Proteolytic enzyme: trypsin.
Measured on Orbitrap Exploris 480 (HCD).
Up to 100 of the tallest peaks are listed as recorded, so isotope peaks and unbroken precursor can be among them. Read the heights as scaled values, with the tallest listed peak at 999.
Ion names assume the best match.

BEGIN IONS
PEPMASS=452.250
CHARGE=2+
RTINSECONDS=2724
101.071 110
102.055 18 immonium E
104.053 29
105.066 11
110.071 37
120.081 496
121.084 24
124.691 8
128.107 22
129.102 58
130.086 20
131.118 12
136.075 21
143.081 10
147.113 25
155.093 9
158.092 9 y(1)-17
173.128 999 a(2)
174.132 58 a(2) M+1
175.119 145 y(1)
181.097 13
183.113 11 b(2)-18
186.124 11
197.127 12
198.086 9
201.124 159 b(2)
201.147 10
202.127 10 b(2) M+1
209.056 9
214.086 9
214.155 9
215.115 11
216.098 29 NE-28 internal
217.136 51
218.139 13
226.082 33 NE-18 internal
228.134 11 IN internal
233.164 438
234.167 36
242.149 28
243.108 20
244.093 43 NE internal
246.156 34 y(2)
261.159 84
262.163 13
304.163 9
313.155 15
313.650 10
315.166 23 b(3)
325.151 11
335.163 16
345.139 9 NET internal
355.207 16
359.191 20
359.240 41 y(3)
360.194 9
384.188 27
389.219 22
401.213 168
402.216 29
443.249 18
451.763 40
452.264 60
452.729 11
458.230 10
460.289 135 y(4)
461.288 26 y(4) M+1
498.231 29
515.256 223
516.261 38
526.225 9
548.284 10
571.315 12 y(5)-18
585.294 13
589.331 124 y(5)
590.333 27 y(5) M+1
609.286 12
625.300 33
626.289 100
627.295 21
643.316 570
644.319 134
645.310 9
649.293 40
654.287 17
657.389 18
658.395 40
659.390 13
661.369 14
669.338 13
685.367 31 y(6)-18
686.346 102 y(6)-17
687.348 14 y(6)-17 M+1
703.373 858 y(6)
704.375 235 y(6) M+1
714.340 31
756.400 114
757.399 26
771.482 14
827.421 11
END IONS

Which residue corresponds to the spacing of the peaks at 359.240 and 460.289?
That is a gap of 101.049, so it matches threonine (T) (residue mass 101.048).

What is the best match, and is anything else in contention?
SINETLAR [almost certain, 99%]
Probable second peptide in the scan: FLQNPER/2 at m/z 452.24, with 261.159 b(2); 304.163 y(2); 389.219 b(3); 401.213 y(3); 515.256 y(4); 643.316 y(5); 756.400 y(6)